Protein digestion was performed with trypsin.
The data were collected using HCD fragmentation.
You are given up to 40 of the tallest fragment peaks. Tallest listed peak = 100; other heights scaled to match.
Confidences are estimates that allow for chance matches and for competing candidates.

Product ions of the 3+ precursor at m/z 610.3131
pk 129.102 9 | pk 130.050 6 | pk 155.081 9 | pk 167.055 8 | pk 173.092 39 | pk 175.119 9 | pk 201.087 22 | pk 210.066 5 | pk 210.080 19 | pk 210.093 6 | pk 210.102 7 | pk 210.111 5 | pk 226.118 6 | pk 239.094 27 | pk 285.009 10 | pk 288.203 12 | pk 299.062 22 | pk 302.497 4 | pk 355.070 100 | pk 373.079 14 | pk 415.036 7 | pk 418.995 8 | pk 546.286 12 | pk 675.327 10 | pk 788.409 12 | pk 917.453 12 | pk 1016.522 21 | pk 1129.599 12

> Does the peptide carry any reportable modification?
None to report.

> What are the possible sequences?
- AEAGENKIVELEEELR 0.99

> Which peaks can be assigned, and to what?
mz,ion
173.092,a2
175.119,y1
201.087,b2
288.203,y2
546.286,y4
675.327,y5
788.409,y6
917.453,y7
1016.522,y8
1129.599,y9

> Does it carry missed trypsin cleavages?
Missed cleavages: 1; C-terminal to K7.

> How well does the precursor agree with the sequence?
The error is -2.2 ppm, given a calculated m/z of 610.3144.

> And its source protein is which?
Tropomyosin isoforms c/e (lev-11, Q27249, Caenorhabditis elegans), residues 155 to 170.